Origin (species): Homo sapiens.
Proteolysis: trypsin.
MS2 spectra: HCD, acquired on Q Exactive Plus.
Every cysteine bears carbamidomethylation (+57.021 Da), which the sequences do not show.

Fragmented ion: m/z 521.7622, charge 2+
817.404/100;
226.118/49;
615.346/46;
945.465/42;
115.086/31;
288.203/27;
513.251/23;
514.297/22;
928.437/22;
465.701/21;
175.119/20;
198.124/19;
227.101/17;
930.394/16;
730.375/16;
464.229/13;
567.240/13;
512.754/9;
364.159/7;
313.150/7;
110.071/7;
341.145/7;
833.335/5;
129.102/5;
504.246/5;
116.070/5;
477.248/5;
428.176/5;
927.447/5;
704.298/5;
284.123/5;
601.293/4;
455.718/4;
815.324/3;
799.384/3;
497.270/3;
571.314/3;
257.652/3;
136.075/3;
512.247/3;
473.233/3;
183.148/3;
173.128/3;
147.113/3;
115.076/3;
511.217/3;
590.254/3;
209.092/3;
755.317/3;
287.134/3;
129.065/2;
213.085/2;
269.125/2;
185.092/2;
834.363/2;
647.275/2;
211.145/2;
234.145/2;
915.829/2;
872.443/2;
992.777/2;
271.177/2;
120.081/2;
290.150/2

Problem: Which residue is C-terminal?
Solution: Arginine, symbol R.

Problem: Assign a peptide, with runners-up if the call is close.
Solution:
  PQSDTPEIR (0.99)

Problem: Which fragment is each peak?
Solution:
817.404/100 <y7>;
226.118/49 <b2>;
615.346/46 <y5>;
945.465/42 <y8>;
115.086/31 <unknown>;
288.203/27 <y2>;
513.251/23 <prec-NH3^2>;
514.297/22 <y4>;
928.437/22 <y8-NH3>;
465.701/21 <unknown>;
175.119/20 <y1>;
198.124/19 <a2>;
227.101/17 <int PE>;
930.394/16 <unknown>;
730.375/16 <y6>;
464.229/13 <y8-H2O^2>;
567.240/13 <unknown>;
512.754/9 <prec-H2O^2>;
364.159/7 <unknown>;
313.150/7 <b3>;
110.071/7 <unknown>;
341.145/7 <unknown>;
833.335/5 <unknown>;
129.102/5 <unknown>;
504.246/5 <unknown>;
116.070/5 <unknown>;
477.248/5 <unknown>;
428.176/5 <b4>;
927.447/5 <y8-H2O>;
704.298/5 <unknown>;
284.123/5 <unknown>;
601.293/4 <unknown>;
455.718/4 <unknown>;
815.324/3 <unknown>;
799.384/3 <y7-H2O>;
497.270/3 <y4-NH3>;
571.314/3 <unknown>;
257.652/3 <y4^2>;
136.075/3 <unknown>;
512.247/3 <unknown>;
473.233/3 <y8^2>;
183.148/3 <unknown>;
173.128/3 <unknown>;
147.113/3 <unknown>;
115.076/3 <unknown>;
511.217/3 <b5-H2O>;
590.254/3 <unknown>;
209.092/3 <b2-NH3>;
755.317/3 <b7>;
287.134/3 <unknown>;
129.065/2 <unknown>;
213.085/2 <unknown>;
269.125/2 <unknown>;
185.092/2 <unknown>;
834.363/2 <unknown>;
647.275/2 <unknown>;
211.145/2 <unknown>;
234.145/2 <unknown>;
915.829/2 <unknown>;
872.443/2 <unknown>;
992.777/2 <unknown>;
271.177/2 <y2-NH3>;
120.081/2 <unknown>;
290.150/2 <unknown>